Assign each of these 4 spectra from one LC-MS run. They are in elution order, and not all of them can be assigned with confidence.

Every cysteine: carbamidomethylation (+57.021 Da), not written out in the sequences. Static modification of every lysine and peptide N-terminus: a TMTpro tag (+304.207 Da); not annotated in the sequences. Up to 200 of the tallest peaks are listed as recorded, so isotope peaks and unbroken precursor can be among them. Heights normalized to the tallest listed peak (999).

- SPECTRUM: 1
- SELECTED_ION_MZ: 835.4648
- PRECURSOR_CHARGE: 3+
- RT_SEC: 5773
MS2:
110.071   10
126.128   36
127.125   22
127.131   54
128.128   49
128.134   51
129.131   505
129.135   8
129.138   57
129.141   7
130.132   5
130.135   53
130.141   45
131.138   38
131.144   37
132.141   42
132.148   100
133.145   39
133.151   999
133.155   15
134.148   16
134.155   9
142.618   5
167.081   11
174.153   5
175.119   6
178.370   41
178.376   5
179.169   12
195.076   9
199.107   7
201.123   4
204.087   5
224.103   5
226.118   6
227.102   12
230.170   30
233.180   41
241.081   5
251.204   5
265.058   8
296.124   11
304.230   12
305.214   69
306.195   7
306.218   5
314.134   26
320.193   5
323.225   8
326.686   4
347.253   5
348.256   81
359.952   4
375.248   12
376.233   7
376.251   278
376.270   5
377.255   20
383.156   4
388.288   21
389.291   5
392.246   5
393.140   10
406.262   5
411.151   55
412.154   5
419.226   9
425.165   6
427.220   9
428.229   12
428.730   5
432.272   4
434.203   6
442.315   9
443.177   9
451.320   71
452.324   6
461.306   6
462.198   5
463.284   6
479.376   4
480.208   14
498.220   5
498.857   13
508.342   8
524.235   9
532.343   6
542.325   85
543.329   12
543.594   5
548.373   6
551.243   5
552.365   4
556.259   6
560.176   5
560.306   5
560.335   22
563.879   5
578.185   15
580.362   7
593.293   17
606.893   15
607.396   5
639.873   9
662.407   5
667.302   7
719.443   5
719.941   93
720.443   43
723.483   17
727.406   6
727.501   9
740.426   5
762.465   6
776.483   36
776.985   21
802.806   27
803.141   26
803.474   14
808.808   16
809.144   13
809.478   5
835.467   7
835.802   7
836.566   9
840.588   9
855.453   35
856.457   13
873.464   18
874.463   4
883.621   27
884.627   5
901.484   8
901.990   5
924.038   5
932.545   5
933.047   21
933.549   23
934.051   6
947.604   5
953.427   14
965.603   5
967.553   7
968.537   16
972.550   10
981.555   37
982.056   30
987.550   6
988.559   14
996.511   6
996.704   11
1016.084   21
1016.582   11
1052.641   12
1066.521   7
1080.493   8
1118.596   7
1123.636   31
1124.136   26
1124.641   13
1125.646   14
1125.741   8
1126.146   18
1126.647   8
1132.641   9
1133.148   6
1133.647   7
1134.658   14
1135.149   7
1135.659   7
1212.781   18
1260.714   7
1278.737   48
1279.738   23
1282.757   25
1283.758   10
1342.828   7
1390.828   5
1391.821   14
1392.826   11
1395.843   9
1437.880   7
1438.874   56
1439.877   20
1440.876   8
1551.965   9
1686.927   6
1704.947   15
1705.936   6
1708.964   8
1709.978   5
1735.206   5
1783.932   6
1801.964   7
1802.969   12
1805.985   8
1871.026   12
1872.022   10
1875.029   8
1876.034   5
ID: APS[Phospho]PTDLPESEIKK (highly likely) or APSPT[Phospho]DLPESEIKK (less likely)
The peaks do not settle the modification site.
Identified fragments, taking the likeliest candidate:
133.151 tag reporter
129.131 tag reporter
376.251 b1
132.148 tag reporter
719.941 y7 2+
542.325 b3-H3PO4
348.256 a1
451.320 y1
305.214 whole tag
129.138 tag reporter
1438.874 y7
127.131 tag reporter
130.135 tag reporter
128.134 tag reporter
128.128 tag reporter
130.141 tag reporter
720.443 y7 2+ M+1
132.141 tag reporter
133.145 tag reporter
131.138 tag reporter
131.144 tag reporter
776.483 y8 2+
126.128 tag reporter
855.453 b6-H3PO4
802.806 parent-H3PO4 3+
883.621 y2
314.134 int(PTD)
803.141 parent-H3PO4 3+ M+1
933.549 y11 2+ M+1
127.125 tag reporter
1016.084 y13-H3PO4 2+
933.047 y11 2+
776.985 y8 2+ M+1
1439.877 y7 M+1
377.255 b1 M+1
1212.781 y5
968.537 b7-H3PO4
134.148 tag reporter
578.185 int(PS[Phospho]PTD)
606.893 y5 2+
133.155 tag reporter
988.559 int(PESEIK)
803.474 parent-H3PO4 3+ M+2
953.427 b6
856.457 b6-H3PO4 M+1
498.857 y3 2+
227.102 int(PE)
543.329 b3-H3PO4 M+1
296.124 int(PTD-H2O)
996.704 y3
1016.582 y13-H3PO4 2+ M+1
443.177 int(PESE)
427.220 int(PTDL)
1551.965 y8
134.155 tag reporter
442.315 y2 2+
129.135 tag reporter
1440.876 y7 M+2
265.058 int(PS[Phospho])
1125.741 y4
835.802 parent 3+ M+1
1066.521 b7
967.553 y12-H3PO4 2+
199.107 int(PT)
129.141 tag reporter
835.467 parent 3+
934.051 y11 2+ M+2
762.465 int(SEIK)
452.324 y1 M+1
556.259 int(PESEI)
662.407 y6-H2O 2+
607.396 y5 2+ M+1
924.038 y11-H2O 2+
884.627 y2 M+1
306.218 whole tag M+1
130.132 tag reporter
740.426 b5-H3PO4

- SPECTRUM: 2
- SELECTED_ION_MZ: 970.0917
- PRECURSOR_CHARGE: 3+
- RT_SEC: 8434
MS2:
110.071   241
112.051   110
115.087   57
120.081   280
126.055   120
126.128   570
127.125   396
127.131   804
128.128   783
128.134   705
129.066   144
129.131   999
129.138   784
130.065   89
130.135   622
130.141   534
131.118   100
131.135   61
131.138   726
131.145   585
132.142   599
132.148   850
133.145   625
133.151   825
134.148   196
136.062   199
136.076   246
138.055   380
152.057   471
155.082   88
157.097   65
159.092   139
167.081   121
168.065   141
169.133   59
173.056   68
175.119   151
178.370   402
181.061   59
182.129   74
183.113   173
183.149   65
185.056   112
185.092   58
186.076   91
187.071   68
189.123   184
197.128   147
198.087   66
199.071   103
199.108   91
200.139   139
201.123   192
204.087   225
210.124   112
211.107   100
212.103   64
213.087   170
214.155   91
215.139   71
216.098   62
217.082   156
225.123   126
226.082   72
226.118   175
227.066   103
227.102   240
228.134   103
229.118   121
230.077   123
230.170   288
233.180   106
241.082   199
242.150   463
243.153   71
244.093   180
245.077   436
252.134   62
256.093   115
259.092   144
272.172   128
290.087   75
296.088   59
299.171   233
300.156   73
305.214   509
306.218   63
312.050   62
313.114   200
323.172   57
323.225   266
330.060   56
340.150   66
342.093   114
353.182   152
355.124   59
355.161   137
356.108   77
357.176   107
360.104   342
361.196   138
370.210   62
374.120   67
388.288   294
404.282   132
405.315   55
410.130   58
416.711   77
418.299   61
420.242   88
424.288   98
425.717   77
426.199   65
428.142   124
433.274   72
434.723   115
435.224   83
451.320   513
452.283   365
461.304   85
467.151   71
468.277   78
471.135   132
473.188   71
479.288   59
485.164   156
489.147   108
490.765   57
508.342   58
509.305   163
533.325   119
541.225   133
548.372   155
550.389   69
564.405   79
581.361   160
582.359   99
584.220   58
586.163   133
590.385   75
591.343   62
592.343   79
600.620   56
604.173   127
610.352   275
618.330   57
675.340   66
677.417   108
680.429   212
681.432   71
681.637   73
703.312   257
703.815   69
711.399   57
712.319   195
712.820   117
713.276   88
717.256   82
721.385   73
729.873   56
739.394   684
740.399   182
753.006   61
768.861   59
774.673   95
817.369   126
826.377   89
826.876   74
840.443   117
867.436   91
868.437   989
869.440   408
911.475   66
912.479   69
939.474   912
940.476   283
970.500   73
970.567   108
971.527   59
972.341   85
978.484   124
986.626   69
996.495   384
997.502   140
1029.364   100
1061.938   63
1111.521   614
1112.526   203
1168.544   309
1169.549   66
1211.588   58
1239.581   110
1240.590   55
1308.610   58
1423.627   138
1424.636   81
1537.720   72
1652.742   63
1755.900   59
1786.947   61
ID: FGTEEAGDGAS[Phospho]DLDEDEDLQIQVA (almost certain)
Identified fragments:
129.131 tag reporter
868.437 b5
939.474 b6
132.148 tag reporter
133.151 tag reporter
127.131 tag reporter
129.138 tag reporter
128.128 tag reporter
131.138 tag reporter
128.134 tag reporter
739.394 b4
133.145 tag reporter
130.135 tag reporter
1111.521 b8
132.142 tag reporter
131.145 tag reporter
126.128 tag reporter
130.141 tag reporter
305.214 whole tag
869.440 b5 M+1
127.125 tag reporter
996.495 b7
452.283 b1
360.104 int(DED)
1168.544 b9
940.476 b6 M+1
120.081 immonium F
610.352 b3
299.171 y3-H2O
1112.526 b8 M+1
134.148 tag reporter
189.123 y2
740.399 b4 M+1
244.093 int(AGD)
509.305 b2
997.502 b7 M+1
1423.627 b12-H3PO4
978.484 b7-H2O
230.077 int(GDG)
840.443 a5
342.093 int(DED-H2O)
1239.581 b10
489.147 int(DEDE)
357.176 int(DLQ)
424.288 a1
1424.636 b12-H3PO4 M+1
592.343 b3-H2O
356.108 int(EDE-H2O)
721.385 b4-H2O
300.156 y3-NH3
473.188 int(DLDE)
467.151 int(AS[Phospho]DL)
912.479 a6 M+1
374.120 int(EDE)
911.475 a6
1169.549 b9 M+1
306.218 whole tag M+1
370.210 int(QIQ)
131.135 tag reporter
1211.588 a10
1308.610 b11-H3PO4
711.399 a4
1240.590 b10 M+1

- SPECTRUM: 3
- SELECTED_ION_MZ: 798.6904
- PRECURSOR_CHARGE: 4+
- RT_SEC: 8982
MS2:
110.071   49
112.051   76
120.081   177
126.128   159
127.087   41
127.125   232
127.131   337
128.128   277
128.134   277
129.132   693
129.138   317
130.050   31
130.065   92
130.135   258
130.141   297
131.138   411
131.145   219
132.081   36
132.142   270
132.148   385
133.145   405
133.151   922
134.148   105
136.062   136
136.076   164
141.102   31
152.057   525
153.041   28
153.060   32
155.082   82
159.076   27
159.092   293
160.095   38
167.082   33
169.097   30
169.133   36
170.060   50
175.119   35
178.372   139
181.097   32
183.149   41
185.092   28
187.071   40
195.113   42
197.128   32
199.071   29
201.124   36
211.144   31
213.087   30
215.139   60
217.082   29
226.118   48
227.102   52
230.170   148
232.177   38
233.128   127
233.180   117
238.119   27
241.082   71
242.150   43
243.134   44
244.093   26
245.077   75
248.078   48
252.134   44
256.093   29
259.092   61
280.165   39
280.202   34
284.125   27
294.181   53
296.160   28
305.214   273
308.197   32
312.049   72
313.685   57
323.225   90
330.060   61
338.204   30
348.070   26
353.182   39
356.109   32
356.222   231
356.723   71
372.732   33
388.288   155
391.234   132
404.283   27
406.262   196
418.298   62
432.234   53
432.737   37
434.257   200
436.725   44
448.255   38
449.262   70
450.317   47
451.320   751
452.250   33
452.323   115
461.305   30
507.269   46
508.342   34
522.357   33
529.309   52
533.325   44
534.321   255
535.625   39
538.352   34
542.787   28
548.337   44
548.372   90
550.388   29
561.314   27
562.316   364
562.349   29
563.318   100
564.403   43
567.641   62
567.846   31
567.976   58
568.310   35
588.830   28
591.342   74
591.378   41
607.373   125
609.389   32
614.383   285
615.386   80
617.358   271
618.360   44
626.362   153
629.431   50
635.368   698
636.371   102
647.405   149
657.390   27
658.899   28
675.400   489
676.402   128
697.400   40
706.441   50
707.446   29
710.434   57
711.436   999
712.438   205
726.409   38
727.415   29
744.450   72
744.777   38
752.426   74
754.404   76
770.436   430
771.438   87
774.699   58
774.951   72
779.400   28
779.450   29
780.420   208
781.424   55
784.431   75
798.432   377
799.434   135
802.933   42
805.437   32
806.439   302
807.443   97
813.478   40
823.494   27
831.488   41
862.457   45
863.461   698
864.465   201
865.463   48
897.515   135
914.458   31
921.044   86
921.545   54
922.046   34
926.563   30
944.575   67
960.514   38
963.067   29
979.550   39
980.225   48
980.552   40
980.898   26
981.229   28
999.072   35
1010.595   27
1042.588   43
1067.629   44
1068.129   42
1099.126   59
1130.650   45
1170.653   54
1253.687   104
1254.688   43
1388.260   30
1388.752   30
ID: EQIMGPPIT[Phospho]PVKDSLWPYK (highly likely) or EQIMGPPITPVKDS[Phospho]LWPYK (less likely)
The peaks do not settle the modification site.
Identified fragments, taking the likeliest candidate:
711.436 y3
133.151 tag reporter
451.320 y1
635.368 int(KDS)
863.461 b5
129.132 tag reporter
675.400 b3
131.138 tag reporter
133.145 tag reporter
132.148 tag reporter
562.316 b2
127.131 tag reporter
129.138 tag reporter
806.439 b4
130.141 tag reporter
159.092 immonium W
614.383 y2
128.128 tag reporter
128.134 tag reporter
305.214 whole tag
617.358 int(KDS-H2O)
132.142 tag reporter
130.135 tag reporter
534.321 a2
127.125 tag reporter
356.222 y3 2+
131.145 tag reporter
712.438 y3 M+1
864.465 b5 M+1
434.257 b1
406.262 a1
136.076 immonium Y
126.128 tag reporter
647.405 a3
897.515 y4
676.402 b3 M+1
452.323 y1 M+1
134.148 tag reporter
1253.687 b9-H3PO4
636.371 int(KDS) M+1
563.318 b2 M+1
807.443 b4 M+1
921.044 y10 2+
155.082 int(GP)
615.386 y2 M+1
356.723 y3 2+ M+1
449.262 y4 2+
944.575 int(PVKDSL)
1099.126 b15-H3PO4 2+
921.545 y10 2+ M+1
1170.653 b8
629.431 int(PVK)
865.463 b5 M+2
548.337 int(KD)
1067.629 y13-H3PO4 2+
618.360 int(KDS-H2O) M+1
252.134 int(GPP)
1042.588 b14-H3PO4 2+
1254.688 b9-H3PO4 M+1
242.150 int(QI)
195.113 int(PP)
1068.129 y13-H3PO4 2+ M+1
127.087 int(GP-CO)
183.149 int(PI-CO)
831.488 int(PVKDS)
160.095 immonium W M+1
960.514 b6
169.133 int(PV-CO)
201.124 int(SL)
999.072 b13-H3PO4 2+
922.046 y10 2+ M+2
308.197 int(PPI)
197.128 int(PV)
211.144 int(PI)
1010.595 y5
657.390 b3-H2O

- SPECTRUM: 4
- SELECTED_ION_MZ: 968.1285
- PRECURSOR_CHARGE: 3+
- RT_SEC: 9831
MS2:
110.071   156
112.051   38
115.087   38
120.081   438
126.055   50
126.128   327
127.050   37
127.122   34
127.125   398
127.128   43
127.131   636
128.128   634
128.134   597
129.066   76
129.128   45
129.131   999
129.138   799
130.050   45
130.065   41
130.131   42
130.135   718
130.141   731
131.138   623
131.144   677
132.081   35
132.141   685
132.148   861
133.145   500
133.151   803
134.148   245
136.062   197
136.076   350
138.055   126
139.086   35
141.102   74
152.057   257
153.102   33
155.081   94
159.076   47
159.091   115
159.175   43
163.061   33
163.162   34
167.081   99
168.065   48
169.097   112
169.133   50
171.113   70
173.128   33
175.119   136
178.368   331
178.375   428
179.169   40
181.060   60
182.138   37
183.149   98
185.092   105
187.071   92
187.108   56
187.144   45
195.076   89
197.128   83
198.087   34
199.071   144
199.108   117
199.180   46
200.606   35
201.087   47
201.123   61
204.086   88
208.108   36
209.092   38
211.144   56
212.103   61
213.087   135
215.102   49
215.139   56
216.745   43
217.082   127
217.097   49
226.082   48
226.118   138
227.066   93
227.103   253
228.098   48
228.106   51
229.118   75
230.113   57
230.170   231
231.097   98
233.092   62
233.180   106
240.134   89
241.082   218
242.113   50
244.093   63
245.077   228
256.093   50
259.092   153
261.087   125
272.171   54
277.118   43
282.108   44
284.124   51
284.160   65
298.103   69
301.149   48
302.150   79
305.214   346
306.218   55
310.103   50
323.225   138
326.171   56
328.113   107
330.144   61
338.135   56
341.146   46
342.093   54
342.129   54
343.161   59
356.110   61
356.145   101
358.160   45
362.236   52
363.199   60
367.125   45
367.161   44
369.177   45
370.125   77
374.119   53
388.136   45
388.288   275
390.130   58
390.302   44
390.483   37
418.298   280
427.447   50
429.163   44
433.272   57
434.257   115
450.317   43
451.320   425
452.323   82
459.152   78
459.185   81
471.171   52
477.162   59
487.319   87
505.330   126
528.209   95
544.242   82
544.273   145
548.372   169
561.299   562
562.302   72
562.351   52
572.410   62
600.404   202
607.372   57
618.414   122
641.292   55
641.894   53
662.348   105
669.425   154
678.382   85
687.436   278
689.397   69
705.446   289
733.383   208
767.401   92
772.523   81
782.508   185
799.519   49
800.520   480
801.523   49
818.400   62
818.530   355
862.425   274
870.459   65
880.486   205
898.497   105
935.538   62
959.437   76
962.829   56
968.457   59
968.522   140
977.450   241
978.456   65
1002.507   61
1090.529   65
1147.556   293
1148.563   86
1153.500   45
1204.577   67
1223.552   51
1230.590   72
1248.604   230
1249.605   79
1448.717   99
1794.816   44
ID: LSISLPS[Phospho]Y[Phospho]ESLTGLDEATPTSTR (about even) or LSISLPS[Phospho]YES[Phospho]LTGLDEATPTSTR (less likely) or LSIS[Phospho]LPS[Phospho]YESLTGLDEATPTSTR (less likely)
The peaks do not settle the modification site.
Identified fragments, taking the likeliest candidate:
129.131 tag reporter
132.148 tag reporter
133.151 tag reporter
129.138 tag reporter
130.141 tag reporter
130.135 tag reporter
132.141 tag reporter
131.144 tag reporter
127.131 tag reporter
128.128 tag reporter
131.138 tag reporter
128.134 tag reporter
561.299 y5
133.145 tag reporter
800.520 b5-H2O
127.125 tag reporter
818.530 b5
136.076 immonium Y
305.214 whole tag
126.128 tag reporter
1147.556 y11
705.446 b4
418.298 b1
687.436 b4-H2O
862.425 y8
134.148 tag reporter
977.450 y9
1248.604 y12
733.383 y7
600.404 b3-H2O
544.273 y5-NH3
175.119 y1
505.330 b2
618.414 b3
662.348 y6
1448.717 y14
487.319 b2-H2O
1148.563 y11 M+1
1249.605 y12 M+1
959.437 y9-H2O
1230.590 y12-H2O
562.302 y5 M+1
1090.529 y10
978.456 y9 M+1
363.199 y3
306.218 whole tag M+1
801.523 b5-H2O M+1
129.128 tag reporter
358.160 int(LDE)
390.302 a1
1794.816 b13-H2O
127.128 tag reporter
130.131 tag reporter
127.122 tag reporter

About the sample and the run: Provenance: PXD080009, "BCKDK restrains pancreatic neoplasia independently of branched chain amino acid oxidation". The material is from Mus musculus. Mouse pancreas tissue from a KRAS G12D PanIN model was analysed to study the role of BCKDK and BCKDH complex loss in pancreatic neoplasia. Phosphopeptides were enriched and quantified with TMT 16-plex labelling. Pancreas ground under liquid nitrogen, lysed with SDC, S-trap tryptic digestion, TMTpro 16-plex labelling, Fe-NTA phosphopeptide enrichment, nanoLC Orbitrap Fusion Lumos with FAIMS, DDA hrMS2. Experimental condition: material: pancreas tissue; extract: phosphopeptide enrichment (Fe-NTA). Enzyme used for proteolysis: trypsin. Instrument: Orbitrap Fusion Lumos (fragmentation by HCD).